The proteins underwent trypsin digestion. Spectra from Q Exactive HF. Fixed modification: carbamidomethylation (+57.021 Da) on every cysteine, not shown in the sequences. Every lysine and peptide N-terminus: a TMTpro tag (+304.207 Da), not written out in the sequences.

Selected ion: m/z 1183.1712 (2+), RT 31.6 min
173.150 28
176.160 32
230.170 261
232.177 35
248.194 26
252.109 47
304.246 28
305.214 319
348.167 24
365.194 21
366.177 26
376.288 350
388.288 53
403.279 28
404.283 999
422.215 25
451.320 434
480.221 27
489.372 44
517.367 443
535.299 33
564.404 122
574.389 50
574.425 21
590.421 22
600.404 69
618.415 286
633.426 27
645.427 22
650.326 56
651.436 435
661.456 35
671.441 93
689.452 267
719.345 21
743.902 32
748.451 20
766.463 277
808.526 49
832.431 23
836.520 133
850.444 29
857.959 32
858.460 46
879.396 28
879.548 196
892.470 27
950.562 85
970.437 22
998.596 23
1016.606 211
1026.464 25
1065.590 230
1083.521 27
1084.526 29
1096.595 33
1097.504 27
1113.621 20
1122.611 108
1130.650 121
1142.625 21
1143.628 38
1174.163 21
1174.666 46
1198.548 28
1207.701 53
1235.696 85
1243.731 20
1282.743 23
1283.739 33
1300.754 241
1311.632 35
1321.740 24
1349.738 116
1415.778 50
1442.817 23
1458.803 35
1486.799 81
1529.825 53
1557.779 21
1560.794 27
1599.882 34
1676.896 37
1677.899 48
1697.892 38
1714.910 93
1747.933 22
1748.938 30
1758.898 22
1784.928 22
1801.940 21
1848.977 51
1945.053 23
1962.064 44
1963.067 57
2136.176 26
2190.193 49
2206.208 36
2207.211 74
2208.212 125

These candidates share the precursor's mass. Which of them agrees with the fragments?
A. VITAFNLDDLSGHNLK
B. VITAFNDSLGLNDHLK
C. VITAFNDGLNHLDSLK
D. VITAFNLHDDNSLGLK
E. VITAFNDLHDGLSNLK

Choice C (VITAFNDGLNHLDSLK). Series b and y, matched ions: 15 for A, 17 for B, 31 for C, 15 for D and 17 for E.

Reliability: confident
Matched peaks:
252.109: internal NH
305.214: tag ion
365.194: internal LNH
366.177: internal HLD
376.288: a1
404.283: b1
422.215: internal GLNH
451.320: y1
480.221: internal NHLD
489.372: a2
517.367: b2
564.404: y2
590.421: a3
600.404: b3-H2O
618.415: b3
633.426: y3-H2O
651.436: y3
661.456: a4
671.441: b4-H2O
689.452: b4
743.902: b11++
748.451: y4-H2O
766.463: y4
808.526: a5
836.520: b5
857.959: b13++
858.460: b13++ M+1
879.548: y5
892.470: b14-H2O++
950.562: b6
998.596: y6-H2O
1016.606: y6
1065.590: b7
1113.621: y7-NH3
1122.611: b8
1130.650: y7
1174.163: p-H2O++
1174.666: p-NH3++
1207.701: a9
1235.696: b9
1243.731: y8
1282.743: y9-H2O
1283.739: y9-NH3
1300.754: y9
1321.740: a10
1349.738: b10
1415.778: y10
1458.803: a11
1486.799: b11
1529.825: y11
1599.882: b12
1676.896: y12
1677.899: y12 M+1
1697.892: b13-NH3
1714.910: b13
1747.933: y13
1748.938: y13 M+1
1784.928: b14-NH3
1801.940: b14
1848.977: y14
1962.064: y15
1963.067: y15 M+1